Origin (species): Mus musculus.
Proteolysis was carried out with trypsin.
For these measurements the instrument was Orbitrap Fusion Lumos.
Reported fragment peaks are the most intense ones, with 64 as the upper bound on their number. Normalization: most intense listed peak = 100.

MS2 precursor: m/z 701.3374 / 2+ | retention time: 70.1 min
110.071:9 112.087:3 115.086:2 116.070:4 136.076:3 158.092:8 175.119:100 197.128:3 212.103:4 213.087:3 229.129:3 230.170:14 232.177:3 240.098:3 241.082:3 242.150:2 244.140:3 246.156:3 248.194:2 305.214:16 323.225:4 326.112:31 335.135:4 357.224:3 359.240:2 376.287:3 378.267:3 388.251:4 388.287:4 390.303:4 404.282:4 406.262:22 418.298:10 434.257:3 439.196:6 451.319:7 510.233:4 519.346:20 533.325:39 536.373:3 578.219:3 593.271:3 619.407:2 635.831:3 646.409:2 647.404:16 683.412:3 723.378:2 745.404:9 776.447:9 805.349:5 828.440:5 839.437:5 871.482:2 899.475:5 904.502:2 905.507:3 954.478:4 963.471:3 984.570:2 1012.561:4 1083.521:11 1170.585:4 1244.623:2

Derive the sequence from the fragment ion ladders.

Precursor at m/z 701.3374 and 2+, hence neutral mass 1400.660 Da.

y series, reading in from the C-terminus, initial value water plus a proton (19.018):
y1 175.119: +156.101 = R
y2 326.112: +150.993 = C(+47.98)
y3 439.196: +113.084 = L/I
y4 510.233: +71.037 = A
What is left from the last y ion to MH+: 891.43 = a gap that this step does not resolve

b series, reading in from the N-terminus, initial value a proton (1.007):
b1 418.298: +417.291 = L/I with the terminal +304.21
b2 533.325: +115.027 = D
b4 745.404: +212.079 = a gap, perhaps D + P
b6 963.471: +218.067 = a gap, perhaps A + M(+15.99), or M + S
From the end of the b ladder to the whole peptide (MH+, less water): 420.19 = a gap that this step does not resolve

From b 745.404, y 510.233 and the neutral mass: 147.04 = M(+15.99)

Combined: (+304.21)-LD[212.079]M(+15.99)ALC(+47.98)R. These steps give only the mass of each gap. Read L as L or I.

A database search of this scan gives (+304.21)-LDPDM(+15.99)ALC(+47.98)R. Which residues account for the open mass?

212.079 Da is PD, whose residues add up to 212.080.
Calculated mass 1400.660 Da; observed 1400.660 Da.

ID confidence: very likely, 90%
Labelled peaks:
m/z 175.119: y1
m/z 533.325: b2
m/z 326.112: y2
m/z 305.214: tag ion
m/z 418.298: b1
m/z 745.404: b4
m/z 158.092: y1-NH3
m/z 439.196: y3
m/z 899.475: b6-CH4SO
m/z 805.349: y7-CH4SO
m/z 828.440: b5-CH4SO
m/z 390.303: a1
m/z 510.233: y4
m/z 1012.561: b7-CH4SO
m/z 112.087: imm(R-NH3)
m/z 963.471: b6
m/z 213.087: int(DP)
m/z 593.271: y5-CH4SO